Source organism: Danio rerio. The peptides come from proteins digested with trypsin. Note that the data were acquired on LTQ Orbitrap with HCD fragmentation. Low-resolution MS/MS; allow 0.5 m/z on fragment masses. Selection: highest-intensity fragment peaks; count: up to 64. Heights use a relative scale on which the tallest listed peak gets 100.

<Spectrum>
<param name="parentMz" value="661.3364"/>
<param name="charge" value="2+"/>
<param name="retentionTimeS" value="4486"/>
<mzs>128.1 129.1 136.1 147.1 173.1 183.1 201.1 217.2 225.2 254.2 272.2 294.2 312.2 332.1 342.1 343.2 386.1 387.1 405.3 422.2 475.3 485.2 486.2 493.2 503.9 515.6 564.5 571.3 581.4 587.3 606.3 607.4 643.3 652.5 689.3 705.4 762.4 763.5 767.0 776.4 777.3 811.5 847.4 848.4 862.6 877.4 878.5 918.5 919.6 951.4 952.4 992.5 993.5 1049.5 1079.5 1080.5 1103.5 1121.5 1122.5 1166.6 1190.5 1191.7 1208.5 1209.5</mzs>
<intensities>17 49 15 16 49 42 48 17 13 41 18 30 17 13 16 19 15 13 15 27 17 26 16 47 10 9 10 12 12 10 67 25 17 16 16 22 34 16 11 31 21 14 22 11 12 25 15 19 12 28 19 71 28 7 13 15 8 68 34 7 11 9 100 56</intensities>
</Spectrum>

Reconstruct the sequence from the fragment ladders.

Since the precursor at m/z 661.3364 has charge 2+, its neutral mass is 1320.658 Da.

Here is the y series, read from the C-terminus and starting from water plus a proton (19.018):
y1 147.1: +128.1 = K/Q
y2 294.2: +147.1 = F
y3 422.2: +128.0 = K/Q
y4 493.2: +71.0 = A
y5 606.3: +113.1 = L/I
y6 705.4: +99.1 = V
y7 762.4: +57.0 = G
y8 877.4: +115.0 = D
y9 992.5: +115.1 = D
y10 1121.5: +129.0 = E
y11 1208.5: +87.0 = S
Subtracting the last y ion from MH+: 113.2 = L/I

Result: ISEDDGVLAQFK, 1320.656 Da (calculated). The mass differences alone cannot distinguish L from I or K from Q.

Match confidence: secure, 99%
Fragment matches: 147.1 is y1 | 294.2 is y2 | 422.2 is y3 | 493.2 is y4 | 606.3 is y5 | 705.4 is y6 | 762.4 is y7 | 877.4 is y8 | 992.5 is y9 | 1121.5 is y10 | 1208.5 is y11 | 201.1 is b2 | 129.1 is y1-H2O | 405.3 is y3-NH3 | 475.3 is y4-H2O | 1103.5 is y10-H2O | 183.1 is b2-H2O | 312.2 is b3-H2O | 173.1 is a2 | 652.5 is precursor-H2O^2 | 607.4 is y5 13C | 763.5 is y7 13C | 878.5 is y8 13C | 993.5 is y9 13C | 1122.5 is y10 13C | 1209.5 is y11 13C